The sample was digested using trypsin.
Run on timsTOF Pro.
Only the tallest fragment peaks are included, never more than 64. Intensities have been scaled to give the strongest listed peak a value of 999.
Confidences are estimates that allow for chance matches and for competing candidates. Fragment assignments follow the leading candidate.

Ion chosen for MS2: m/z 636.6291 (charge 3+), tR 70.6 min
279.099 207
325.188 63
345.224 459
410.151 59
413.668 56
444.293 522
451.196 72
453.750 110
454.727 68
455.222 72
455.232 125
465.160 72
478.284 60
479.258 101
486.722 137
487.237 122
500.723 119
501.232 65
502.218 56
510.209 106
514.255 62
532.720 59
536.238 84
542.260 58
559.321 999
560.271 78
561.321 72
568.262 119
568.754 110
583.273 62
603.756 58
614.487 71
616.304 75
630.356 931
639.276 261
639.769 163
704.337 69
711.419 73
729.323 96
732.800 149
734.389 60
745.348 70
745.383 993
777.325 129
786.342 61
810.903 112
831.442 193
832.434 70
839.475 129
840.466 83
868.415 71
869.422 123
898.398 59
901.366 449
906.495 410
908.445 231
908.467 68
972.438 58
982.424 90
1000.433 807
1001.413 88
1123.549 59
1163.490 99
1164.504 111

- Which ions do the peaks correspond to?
  YD internal (279.099), y4 (444.293), y8^2+ (454.727), YDAD internal (465.160), b9^2+ (500.723), b5 (502.218), y5 (559.321), y6 (630.356), b6 (639.276), b11^2+ (639.769), b13^2+ (732.800), y7 (745.383), b7 (786.342), y14^2+ (810.903), y15^2+ (868.415), b8 (901.366), y8 (908.445), a9 (972.438), b9-18 (982.424), b9 (1000.433), b10 (1163.490)

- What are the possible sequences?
  GDDTIHFDVYDADLVGR
Match confidence: 0.98
Runners-up: n/a

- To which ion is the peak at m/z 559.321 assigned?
  At m/z 559.321: y5, corresponding to the last 5 residues (DLVGR), charge 1+.

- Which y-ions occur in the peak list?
  y4, y5, y6, y7, y8, y14 and y15.